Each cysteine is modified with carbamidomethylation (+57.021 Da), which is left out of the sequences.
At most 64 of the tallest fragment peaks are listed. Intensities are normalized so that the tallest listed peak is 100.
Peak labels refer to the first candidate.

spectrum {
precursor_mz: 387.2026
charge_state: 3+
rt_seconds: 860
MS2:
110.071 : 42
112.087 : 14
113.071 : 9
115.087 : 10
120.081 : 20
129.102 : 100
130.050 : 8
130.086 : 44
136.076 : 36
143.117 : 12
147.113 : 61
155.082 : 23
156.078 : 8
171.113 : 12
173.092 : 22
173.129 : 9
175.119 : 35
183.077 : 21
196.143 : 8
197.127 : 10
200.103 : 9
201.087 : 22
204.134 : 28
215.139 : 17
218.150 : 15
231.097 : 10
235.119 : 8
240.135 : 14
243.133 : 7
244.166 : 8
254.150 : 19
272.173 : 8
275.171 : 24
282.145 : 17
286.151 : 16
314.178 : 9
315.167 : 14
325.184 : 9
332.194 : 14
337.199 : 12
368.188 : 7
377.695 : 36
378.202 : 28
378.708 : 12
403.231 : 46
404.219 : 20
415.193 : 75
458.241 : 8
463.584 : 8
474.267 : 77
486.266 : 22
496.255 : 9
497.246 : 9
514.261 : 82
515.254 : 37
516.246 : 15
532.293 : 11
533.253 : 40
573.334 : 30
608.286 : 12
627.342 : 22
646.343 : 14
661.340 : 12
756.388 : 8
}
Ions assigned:
147.11,y(1)
218.15,y(2)
275.17,y(3)
533.25,y(5)
646.34,y(6)
286.15,b(2)
415.19,b(3)
514.26,b(4)
627.34,b(5)
314.18,b(5)²⁺
756.39,b(6)
129.10,y(1)-H2O
130.09,y(1)-NH3
496.26,b(4)-H2O
486.27,a(4)
112.09,imm R-NH3
Candidates, best first: {"REEVLEEGAK": "high"}
PTMs: none
Intensity explained: 39%
Backbone bonds with an ion: 8 of 9
Organism: Mus musculus
Observed mass: 1158.586 Da

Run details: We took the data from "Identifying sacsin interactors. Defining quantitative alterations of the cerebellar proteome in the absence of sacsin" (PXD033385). The study covers Homo sapiens and Mus musculus. Experimental condition: strain: C57BL/6; material: cerebellum; genotype: Sacs knockout; extract: whole tissue lysate (8 M urea); method: Orbitrap Exploris 480. The digest was prepared with trypsin. Dissociation method: HCD.